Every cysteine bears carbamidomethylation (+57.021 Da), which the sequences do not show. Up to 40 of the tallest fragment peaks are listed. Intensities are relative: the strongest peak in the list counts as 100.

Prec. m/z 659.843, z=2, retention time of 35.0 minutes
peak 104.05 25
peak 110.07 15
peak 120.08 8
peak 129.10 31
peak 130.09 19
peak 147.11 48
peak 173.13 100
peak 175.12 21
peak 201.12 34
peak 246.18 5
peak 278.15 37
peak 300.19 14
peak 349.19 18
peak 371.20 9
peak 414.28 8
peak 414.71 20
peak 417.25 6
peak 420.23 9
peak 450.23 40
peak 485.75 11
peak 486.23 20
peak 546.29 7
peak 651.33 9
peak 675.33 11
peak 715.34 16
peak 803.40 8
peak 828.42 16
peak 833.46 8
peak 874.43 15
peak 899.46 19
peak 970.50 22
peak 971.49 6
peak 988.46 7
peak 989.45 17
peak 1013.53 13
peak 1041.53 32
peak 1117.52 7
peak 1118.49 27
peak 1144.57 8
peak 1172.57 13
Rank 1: RVDDATGLAAAMK
Confidence: 99%
Calculated mass: 1317.6711 Da
Bonds covered: 8 of 12
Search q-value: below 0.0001
Species: Myxococcus xanthus
Precursor neutral mass: 1317.671 Da
Order taken from the database: R1-D3, A5-G7
Interpreted peaks:
104.05	Imm-M
129.10	y1-H2O
130.09	y1-NH3
147.11	y1
278.15	y2
349.19	y3
371.20	b3
414.71	b8^2
420.23	y4
450.23	b9^2
485.75	b10^2
486.23	b4
651.33	precursor-NH3^2
715.34	b7
828.42	b8
833.46	y9
899.46	b9
970.50	b10
1013.53	a11
1041.53	b11
1144.57	y12-H2O
1172.57	b12

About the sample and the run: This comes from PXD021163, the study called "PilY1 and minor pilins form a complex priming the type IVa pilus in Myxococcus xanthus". Taxonomy: Myxococcus xanthus DK 1622. Sample conditions: strain: DK1622 derivative. For digestion, trypsin was used. Spectra were acquired on Q Exactive.